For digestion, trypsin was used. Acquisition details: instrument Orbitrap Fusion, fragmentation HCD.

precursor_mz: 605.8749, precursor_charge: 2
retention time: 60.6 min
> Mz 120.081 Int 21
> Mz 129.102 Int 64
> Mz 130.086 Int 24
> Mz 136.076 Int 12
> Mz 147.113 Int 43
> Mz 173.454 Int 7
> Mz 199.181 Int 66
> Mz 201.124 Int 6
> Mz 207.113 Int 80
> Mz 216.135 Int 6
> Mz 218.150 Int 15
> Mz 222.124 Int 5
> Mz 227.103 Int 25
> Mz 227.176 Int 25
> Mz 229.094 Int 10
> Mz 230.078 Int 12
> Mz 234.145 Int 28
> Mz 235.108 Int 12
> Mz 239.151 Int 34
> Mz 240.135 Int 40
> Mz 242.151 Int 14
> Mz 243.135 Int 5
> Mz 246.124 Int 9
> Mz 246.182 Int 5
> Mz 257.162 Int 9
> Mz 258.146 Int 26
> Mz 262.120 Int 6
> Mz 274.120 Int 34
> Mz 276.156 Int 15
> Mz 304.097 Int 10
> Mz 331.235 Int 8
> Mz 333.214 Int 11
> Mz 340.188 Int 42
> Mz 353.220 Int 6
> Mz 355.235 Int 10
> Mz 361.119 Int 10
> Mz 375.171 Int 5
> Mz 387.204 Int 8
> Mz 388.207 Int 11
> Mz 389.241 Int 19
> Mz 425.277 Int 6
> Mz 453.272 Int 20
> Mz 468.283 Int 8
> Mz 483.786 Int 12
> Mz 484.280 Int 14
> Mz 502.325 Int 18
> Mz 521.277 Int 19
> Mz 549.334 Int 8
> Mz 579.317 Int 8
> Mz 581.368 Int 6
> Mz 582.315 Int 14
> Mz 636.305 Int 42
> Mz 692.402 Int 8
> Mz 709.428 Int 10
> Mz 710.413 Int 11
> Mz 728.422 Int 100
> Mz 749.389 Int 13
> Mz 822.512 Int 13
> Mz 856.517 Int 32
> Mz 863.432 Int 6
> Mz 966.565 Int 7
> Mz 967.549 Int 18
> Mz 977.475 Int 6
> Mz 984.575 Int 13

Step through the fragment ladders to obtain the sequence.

A precursor at m/z 605.8749 with charge 2+ means a neutral mass of 1209.735 Da.

With water plus a proton (19.018) as the starting point, the y ladder from the C-terminus reads:
y1 147.113: +128.095 = K
y2 276.156: +129.043 = E
y3 389.241: +113.085 = L/I
y4 502.325: +113.084 = L/I
y6 728.422: +226.097 = tentatively E + P, order unknown
y7 856.517: +128.095 = K
y8 984.575: +128.058 = Q
Taking the last y ion from MH+ leaves 226.17 = perhaps L/I + L/I

b series, N-terminal residue first, counted from a proton (1.007):
b2 227.176: +226.169 = perhaps L/I + L/I
b3 355.235: +128.059 = Q
b ion 709.428: +354.193 = a gap that this step does not resolve
b ion 822.512: +113.084 = L/I
Delta mass, final b ion to full peptide (MH+ minus water): 370.22 = a gap that this step does not resolve

Together the steps give [gap 226.169]QK[gap 226.097]LLEK, with each open stretch written as its mass. I and L are not distinguished.

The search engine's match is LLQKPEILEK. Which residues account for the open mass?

226.169 = LL (calculated 226.168)
226.097 = PE (calculated 226.095)
Calculated mass 1209.733 Da; observed 1209.735 Da.

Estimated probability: 0.99
Peak identities: 129.102 is y1-H2O; 130.086 is y1-NH3; 147.113 is y1; 199.181 is a2; 227.103 is int. PE; 227.176 is b2; 242.151 is int. LQ; 243.135 is int. EI; 257.162 is int. QK; 258.146 is y2-H2O; 276.156 is y2; 340.188 is int. PEI; 355.235 is b3; 389.241 is y3; 453.272 is int. PEIL; 468.283 is int. KPEI; 483.786 is y8-H2O^2+; 484.280 is y8-NH3^2+; 502.325 is y4; 549.334 is y9^2+; 582.315 is int. PEILE; 692.402 is b6-NH3; 709.428 is b6; 710.413 is y6-H2O; 728.422 is y6; 822.512 is b7; 856.517 is y7; 966.565 is y8-H2O; 967.549 is y8-NH3; 984.575 is y8